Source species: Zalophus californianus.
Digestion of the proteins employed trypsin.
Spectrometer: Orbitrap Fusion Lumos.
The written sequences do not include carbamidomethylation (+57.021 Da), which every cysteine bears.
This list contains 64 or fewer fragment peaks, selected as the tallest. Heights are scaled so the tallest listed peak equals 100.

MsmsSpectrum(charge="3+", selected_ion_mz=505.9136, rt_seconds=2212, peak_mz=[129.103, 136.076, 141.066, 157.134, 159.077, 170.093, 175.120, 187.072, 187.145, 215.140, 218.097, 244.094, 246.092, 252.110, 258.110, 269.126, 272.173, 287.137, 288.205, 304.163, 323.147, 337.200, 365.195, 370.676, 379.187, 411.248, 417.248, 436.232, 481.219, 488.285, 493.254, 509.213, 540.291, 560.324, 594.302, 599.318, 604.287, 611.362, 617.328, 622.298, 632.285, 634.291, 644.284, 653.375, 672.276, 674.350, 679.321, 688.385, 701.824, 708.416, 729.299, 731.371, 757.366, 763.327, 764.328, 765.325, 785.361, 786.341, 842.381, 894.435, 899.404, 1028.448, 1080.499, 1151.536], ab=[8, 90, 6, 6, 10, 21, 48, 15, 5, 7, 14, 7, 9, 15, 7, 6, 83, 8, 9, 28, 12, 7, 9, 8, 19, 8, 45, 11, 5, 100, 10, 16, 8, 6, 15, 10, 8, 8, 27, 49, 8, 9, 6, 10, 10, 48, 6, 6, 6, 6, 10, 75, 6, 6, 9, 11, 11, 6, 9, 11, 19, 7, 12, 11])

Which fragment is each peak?
488.285 y4 | 136.076 Y immonium | 731.371 y7 | 622.298 b7 | 674.350 y6 | 175.120 y1 | 417.248 y3 | 304.163 y2 | 617.328 y5 | 899.404 b10 | 594.302 a7 | 187.072 int GE | 252.110 int GGH | 323.147 int GGHA | 1080.499 y10 | 894.435 y8 | 436.232 b5 | 1151.536 y11 | 785.361 b8 | 599.318 y5-H2O | 159.077 int GE-CO | 493.254 b6 | 842.381 b9 | 365.195 b4 | 287.137 y2-NH3 | 604.287 b7-H2O | 337.200 a4 | 244.094 int GGE | 258.110 int AGE | 1028.448 b11 | 701.824 y14++ | 757.366 a8

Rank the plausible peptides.
  LGGHAGEYGGEALER [almost certain, 99%]